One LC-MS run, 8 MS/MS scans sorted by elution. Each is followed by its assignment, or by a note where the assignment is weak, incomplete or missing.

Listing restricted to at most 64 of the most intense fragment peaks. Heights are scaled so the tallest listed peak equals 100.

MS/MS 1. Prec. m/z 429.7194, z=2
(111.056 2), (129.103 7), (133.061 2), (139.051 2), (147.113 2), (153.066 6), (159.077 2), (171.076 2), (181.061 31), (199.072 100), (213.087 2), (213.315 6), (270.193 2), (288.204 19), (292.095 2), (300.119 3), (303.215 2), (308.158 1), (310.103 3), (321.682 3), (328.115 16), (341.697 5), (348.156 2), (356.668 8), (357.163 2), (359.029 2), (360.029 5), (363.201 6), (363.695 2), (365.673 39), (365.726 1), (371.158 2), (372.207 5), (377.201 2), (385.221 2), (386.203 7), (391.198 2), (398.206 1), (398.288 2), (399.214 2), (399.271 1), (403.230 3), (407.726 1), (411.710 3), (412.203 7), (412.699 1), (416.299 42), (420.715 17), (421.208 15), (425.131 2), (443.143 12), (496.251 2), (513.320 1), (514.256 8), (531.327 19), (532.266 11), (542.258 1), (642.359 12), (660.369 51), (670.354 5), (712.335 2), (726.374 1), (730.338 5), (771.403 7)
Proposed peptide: DPDDIRK (99%)
What each peak is: y3 = 416.299 | y4 = 531.327 | p-H2O++ = 420.715 | b3 = 328.115 | p-NH3++ = 421.208 | b4 = 443.143 | b6++ = 356.668 | y1-H2O = 129.103 | y6-H2O++ = 363.201 | y6++ = 372.207 | a3 = 300.119 | b3-H2O = 310.103 | b4-H2O = 425.131 | y1 = 147.113 | b2 = 213.087 | internal-DIR = 385.221 | y2 = 303.215 | y3-H2O = 398.288 | b6-NH3++ = 348.156 | y6-NH3++ = 363.695 | b6 = 712.335 | y6-NH3 = 726.374 | y4-H2O = 513.320 | y3-NH3 = 399.271

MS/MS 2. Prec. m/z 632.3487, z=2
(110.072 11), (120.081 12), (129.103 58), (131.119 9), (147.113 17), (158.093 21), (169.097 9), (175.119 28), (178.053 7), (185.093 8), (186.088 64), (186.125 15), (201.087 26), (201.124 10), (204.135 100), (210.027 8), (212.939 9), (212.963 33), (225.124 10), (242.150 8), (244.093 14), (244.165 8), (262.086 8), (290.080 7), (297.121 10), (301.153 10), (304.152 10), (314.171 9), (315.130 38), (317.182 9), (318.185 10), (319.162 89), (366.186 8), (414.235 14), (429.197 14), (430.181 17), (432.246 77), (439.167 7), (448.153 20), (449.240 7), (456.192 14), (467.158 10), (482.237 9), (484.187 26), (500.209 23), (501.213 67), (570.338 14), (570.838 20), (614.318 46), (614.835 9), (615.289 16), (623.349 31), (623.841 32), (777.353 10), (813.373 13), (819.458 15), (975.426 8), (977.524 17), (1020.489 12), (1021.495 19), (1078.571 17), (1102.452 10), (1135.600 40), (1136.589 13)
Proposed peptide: KGTGTTESTLIR (90%)
What each peak is: y11 = 1135.600 | p-NH3++ = 623.841 | p-H2O++ = 623.349 | y1 = 175.119 | y1-NH3 = 158.093 | y10 = 1078.571 | y9 = 977.524 | b2 = 186.125 | y7 = 819.458 | b2-NH3 = 169.097

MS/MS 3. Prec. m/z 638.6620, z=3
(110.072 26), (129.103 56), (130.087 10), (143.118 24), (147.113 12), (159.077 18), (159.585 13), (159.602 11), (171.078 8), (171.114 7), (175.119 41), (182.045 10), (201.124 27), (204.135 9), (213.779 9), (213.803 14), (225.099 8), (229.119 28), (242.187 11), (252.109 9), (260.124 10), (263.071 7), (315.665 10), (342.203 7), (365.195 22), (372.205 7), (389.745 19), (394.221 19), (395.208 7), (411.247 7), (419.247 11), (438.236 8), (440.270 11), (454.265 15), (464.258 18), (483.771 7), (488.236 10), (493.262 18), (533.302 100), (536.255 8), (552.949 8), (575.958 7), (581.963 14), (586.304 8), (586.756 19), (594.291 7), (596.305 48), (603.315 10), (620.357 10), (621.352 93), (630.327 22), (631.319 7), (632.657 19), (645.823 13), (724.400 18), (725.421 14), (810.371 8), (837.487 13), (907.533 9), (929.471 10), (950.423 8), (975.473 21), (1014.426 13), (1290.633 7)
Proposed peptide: GLSHTKPTYDALHSTTGK (99%)
What each peak is: y1-H2O = 129.103 | H immonium = 110.072 | a2 = 143.118 | y6 = 630.327 | p-H2O+++ = 632.657 | y5 = 493.262 | y16+++ = 581.963 | y12++ = 645.823 | y1 = 147.113 | y9 = 929.471 | y6++ = 315.665 | y1-NH3 = 130.087 | y2 = 204.135 | y15+++ = 552.949 | b2 = 171.114 | y12 = 1290.633 | y7++ = 372.205 | b4 = 395.208

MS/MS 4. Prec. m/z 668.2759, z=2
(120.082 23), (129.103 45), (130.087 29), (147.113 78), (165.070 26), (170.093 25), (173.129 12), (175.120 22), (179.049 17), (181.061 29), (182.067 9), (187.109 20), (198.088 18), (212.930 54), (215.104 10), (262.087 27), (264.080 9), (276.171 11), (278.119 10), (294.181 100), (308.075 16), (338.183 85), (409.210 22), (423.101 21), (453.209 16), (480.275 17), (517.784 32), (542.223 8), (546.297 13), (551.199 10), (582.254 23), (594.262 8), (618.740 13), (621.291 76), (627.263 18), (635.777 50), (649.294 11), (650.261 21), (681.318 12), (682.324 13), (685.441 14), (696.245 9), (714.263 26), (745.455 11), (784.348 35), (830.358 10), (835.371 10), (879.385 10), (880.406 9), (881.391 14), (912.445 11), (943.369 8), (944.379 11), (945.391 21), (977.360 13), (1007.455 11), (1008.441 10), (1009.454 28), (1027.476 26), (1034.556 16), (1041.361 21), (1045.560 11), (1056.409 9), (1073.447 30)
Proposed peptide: M[Oxidation]C[Carbamidomethyl]DKYPDDFK via the M+1 peak (99%)
What each peak is: y2 = 294.181 | y1 = 147.113 | y5 = 621.291 | p-CH4SO++ = 635.777 | y1-H2O = 129.103 | y6 = 784.348 | y1-NH3 = 130.087 | y8-H2O = 1009.454 | b5 = 714.263 | y8 = 1027.476 | F immonium = 120.082 | y3 = 409.210 | b5-CH4SO = 650.261 | b3 = 423.101 | b8 = 1041.361 | b2 = 308.075 | y7 = 912.445 | y2-H2O = 276.171 | b4 = 551.199 | b5-H2O = 696.245 | y9++ = 594.262

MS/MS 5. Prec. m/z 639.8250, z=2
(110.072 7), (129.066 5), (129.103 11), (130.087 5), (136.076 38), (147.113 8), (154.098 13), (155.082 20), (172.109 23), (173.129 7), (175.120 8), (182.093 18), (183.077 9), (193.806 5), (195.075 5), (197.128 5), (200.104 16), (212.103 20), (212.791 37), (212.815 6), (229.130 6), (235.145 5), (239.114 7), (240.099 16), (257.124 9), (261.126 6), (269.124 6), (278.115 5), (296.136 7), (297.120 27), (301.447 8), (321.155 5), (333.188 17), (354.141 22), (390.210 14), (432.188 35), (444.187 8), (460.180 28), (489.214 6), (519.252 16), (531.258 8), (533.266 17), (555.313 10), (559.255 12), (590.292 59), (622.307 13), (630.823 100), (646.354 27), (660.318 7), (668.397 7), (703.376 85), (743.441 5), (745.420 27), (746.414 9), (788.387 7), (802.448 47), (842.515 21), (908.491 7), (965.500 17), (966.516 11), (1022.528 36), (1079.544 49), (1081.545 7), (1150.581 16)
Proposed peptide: QAGGYVIAE[Carbamidomethyl]GTR (65%)
What each peak is: p-H2O++ = 630.823 | y6 = 703.376 | y5 = 590.292 | y10 = 1079.544 | y7 = 802.448 | Y immonium = 136.076 | y9 = 1022.528 | b5-NH3 = 460.180 | b4-NH3 = 297.120 | a2 = 172.109 | b2-H2O = 182.093 | y8 = 965.500 | y3 = 333.188 | y4 = 519.252 | b2 = 200.104 | b3-NH3 = 240.099 | y11 = 1150.581 | b6-NH3 = 559.255 | b2-NH3 = 183.077 | b3 = 257.124 | y1 = 175.120 | b3-H2O = 239.114 | b4-H2O = 296.136 | a3 = 229.130 | internal-GGY = 278.115 | internal-AG = 129.066

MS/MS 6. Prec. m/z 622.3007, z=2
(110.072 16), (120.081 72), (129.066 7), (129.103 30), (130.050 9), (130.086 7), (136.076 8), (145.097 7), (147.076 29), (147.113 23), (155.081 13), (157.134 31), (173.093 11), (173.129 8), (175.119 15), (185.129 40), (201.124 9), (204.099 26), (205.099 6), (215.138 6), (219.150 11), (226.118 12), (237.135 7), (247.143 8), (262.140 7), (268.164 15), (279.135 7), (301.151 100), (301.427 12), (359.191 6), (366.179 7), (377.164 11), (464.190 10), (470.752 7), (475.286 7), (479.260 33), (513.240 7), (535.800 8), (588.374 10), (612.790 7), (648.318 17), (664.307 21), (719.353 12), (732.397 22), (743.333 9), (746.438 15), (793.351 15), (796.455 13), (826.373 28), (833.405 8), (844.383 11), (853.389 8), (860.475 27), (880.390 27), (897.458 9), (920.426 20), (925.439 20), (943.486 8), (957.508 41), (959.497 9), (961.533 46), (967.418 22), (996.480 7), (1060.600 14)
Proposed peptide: VHEFTETVPGQ (99%)
What each peak is: y3 = 301.151 | F immonium = 120.081 | y1 = 147.076 | b7-H2O = 826.373 | y2 = 204.099 | b8-H2O = 925.439 | H immonium = 110.072 | b7 = 844.383 | b6 = 743.333 | y1-NH3 = 130.050 | b2 = 237.135 | y1-H2O = 129.066 | b4 = 513.240 | b3 = 366.179

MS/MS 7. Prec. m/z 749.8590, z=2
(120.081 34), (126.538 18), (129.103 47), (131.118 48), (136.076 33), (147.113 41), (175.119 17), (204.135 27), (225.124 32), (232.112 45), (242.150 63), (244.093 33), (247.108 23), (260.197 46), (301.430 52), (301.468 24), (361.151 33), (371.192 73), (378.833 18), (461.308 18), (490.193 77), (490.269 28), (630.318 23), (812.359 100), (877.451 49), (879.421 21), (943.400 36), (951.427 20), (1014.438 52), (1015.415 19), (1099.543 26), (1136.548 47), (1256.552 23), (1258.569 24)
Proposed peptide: LQEIAMPSNM[Oxidation]YGK via the M+1 peak (95%) or LQEIAMP[Oxidation]SNMYGK via the M+1 peak (5%)
What each peak is, assuming the first: y7 = 812.359 | b3 = 371.192 | b2 = 242.150 | y9 = 1014.438 | y1-H2O = 129.103 | y1 = 147.113 | y8 = 943.400 | Y immonium = 136.076 | b2-NH3 = 225.124 | y2 = 204.135

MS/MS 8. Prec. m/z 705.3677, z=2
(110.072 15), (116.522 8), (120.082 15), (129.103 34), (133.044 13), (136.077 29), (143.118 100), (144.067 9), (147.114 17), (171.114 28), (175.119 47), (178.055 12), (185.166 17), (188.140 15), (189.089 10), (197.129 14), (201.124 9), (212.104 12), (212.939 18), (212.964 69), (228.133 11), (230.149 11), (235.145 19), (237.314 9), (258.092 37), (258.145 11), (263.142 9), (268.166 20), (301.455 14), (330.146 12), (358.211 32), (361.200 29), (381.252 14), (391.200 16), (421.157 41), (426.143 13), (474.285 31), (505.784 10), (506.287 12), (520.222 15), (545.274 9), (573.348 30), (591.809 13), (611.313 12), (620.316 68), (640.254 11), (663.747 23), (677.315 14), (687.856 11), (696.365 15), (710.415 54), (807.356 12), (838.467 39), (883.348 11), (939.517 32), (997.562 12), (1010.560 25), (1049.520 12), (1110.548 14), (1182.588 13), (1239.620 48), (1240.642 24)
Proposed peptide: GIGGDATQHVLWR (99%)
What each peak is: a2 = 143.118 | y11++ = 620.316 | y5 = 710.415 | y11 = 1239.620 | y1 = 175.119 | y6 = 838.467 | y7 = 939.517 | y3 = 474.285 | y4 = 573.348 | y2 = 361.200 | b2 = 171.114 | y8 = 1010.560 | H immonium = 110.072 | p-H2O++ = 696.365 | y10 = 1182.588 | y10++ = 591.809 | y8++ 13C = 506.287 | y11-H2O++ = 611.313 | b11 = 1049.520 | b3 = 228.133 | y8++ = 505.784

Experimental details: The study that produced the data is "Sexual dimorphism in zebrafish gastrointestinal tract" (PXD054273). Species: Danio rerio. Conditions of this sample: material: gastrointestinal tract. The proteins underwent trypsin digestion. Acquisition: HCD on Q Exactive HF.